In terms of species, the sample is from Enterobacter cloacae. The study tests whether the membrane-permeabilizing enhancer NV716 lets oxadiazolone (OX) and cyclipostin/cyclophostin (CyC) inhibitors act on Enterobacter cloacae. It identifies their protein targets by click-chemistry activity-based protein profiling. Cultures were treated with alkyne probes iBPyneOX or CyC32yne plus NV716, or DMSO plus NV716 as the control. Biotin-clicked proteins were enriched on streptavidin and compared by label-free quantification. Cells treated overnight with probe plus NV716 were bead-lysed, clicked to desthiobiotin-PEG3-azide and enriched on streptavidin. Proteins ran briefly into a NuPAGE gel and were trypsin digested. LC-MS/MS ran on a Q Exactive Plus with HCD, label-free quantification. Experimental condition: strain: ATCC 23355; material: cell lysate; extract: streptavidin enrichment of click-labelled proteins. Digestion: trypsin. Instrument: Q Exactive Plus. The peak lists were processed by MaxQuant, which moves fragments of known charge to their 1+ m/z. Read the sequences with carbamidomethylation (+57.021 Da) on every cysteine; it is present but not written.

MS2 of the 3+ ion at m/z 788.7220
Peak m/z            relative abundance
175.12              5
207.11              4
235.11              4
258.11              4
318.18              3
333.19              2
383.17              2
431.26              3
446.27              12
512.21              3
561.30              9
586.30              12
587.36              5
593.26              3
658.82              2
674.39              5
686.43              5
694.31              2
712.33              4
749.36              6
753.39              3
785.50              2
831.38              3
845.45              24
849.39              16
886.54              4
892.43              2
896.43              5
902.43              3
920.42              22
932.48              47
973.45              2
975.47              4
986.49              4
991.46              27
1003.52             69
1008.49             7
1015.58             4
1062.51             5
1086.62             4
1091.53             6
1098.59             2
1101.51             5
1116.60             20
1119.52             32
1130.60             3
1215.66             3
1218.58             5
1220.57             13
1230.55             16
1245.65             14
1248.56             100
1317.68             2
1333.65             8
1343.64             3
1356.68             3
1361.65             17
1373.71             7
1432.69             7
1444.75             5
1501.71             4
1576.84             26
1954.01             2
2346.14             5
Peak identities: 175.12 (y1), 333.19 (y3), 446.27 (y4), 561.30 (y5), 674.39 (y6), 845.45 (y8), 932.48 (y9), 1003.52 (y10), 1116.60 (y11), 1245.65 (y12), 1373.71 (y13), 1444.75 (y14), 1954.01 (y19), 512.21 (b5), 712.33 (b7), 849.39 (b8), 920.42 (b9), 991.46 (b10), 1119.52 (b11), 1248.56 (b12), 1361.65 (b13), 1432.69 (b14), 902.43 (b18 2+), 986.49 (y10-NH3), 1098.59 (y11-H2O), 1356.68 (y13-NH3), 593.26 (b6-H2O), 694.31 (b7-H2O), 831.38 (b8-H2O), 973.45 (b10-H2O), 1101.51 (b11-H2O), 1230.55 (b12-H2O), 1343.64 (b13-H2O), 1501.71 (b15-H2O), 892.43 (a9), 1091.53 (a11), 1220.57 (a12), 1333.65 (a13), 258.11 (int QE)
Hits:
1. DASHTVTHAAQEIASGNIDLASR	0.99
Mods: none
Precursor error: -1.0 ppm
Bonds covered: 16 of 22
Measured neutral mass: 2363.144 Da
Order not fixed by the main ion series: D1-H4, V6-T7, G16-N17, A21-S22